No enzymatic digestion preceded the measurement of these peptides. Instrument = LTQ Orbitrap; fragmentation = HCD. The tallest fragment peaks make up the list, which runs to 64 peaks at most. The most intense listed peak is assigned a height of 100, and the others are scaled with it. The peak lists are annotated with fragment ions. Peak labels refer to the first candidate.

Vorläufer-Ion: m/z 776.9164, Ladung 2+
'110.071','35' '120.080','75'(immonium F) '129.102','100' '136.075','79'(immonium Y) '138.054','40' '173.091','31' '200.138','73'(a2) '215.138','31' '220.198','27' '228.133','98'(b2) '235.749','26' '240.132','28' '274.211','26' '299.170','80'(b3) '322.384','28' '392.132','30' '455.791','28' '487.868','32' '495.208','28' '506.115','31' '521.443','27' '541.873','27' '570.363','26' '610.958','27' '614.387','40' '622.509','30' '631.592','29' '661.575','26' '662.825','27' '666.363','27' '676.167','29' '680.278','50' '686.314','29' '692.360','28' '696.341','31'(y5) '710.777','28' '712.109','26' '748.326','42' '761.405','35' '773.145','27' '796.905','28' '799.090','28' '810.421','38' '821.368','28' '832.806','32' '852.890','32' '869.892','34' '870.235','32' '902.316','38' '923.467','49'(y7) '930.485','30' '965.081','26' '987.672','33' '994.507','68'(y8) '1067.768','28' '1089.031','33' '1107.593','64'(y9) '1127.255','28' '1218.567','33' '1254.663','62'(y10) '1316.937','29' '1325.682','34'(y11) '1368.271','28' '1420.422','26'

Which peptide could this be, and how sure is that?
NLAFIANLFNRYP (confident, 99%)

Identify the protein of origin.
Plastin-2 (LCP1, P13796), residues 363 to 375.

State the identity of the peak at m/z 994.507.
At m/z 994.507 the ion is y8, which denotes the last 8 residues (ANLFNRYP), charge 1+.